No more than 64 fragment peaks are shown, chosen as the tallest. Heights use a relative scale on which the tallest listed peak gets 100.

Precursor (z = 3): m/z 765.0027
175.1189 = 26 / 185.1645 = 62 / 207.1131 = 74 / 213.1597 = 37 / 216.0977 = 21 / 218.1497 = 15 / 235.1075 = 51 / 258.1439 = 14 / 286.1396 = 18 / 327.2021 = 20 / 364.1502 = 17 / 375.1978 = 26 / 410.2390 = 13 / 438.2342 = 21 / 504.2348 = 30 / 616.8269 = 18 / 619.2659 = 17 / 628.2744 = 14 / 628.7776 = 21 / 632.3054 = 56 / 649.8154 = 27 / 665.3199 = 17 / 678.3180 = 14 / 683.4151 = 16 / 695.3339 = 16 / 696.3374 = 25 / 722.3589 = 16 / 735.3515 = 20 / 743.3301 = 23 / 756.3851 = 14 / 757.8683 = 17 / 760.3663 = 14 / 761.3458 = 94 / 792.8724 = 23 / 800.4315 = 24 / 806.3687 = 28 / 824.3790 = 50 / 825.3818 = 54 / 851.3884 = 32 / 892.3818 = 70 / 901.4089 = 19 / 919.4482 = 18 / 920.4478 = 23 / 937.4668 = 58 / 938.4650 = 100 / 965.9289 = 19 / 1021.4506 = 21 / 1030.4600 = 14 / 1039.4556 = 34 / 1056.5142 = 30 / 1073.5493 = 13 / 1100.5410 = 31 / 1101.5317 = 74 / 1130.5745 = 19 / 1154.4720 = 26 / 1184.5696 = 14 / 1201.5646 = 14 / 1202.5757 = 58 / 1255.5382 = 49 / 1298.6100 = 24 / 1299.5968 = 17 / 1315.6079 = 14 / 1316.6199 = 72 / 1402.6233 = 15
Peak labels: 806.37 [y7] | 919.45 [y8 +I] | 1056.51 [y9 +H] | 1184.57 [y10 +Q] | 735.35 [y13++ +GDI] | 792.87 [y14++ +D] | 235.11 [b2 +YA] | 364.15 [b3 +E] | 258.14 [y2-H2O] | 892.38 [y16-NH3++] | 207.11 [a2]
Proposed peptide: YAEETDDGDIQHIDVNAMEK
Match confidence: very likely, 90%
PTMs: none | Calculated monoisotopic mass: 2291.9852 Da | Mass error: +0.5 ppm | Explained intensity: 18% | Cleavages seen: 8 of 19 | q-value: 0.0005 | Observed mass: 2291.986 Da
Another precursor seems to contribute: LGEVHEGESTTDFMEQEAER (3+, m/z 765.33): 175.12 [y1] | 375.20 [y3] | 665.32 [b6] | 761.35 [y6] | 851.39 [b8] | 1039.46 [y8] | 1154.47 [y9] | 1255.54 [b12]

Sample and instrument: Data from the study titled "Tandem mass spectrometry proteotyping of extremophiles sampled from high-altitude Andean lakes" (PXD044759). Recorded for this sample: organism: unclassified Chromatiaceae bacterium; strain: isolate SS13; material: cells. Enzymatic digestion was performed using trypsin. Mass spectrometer used: Q Exactive HF.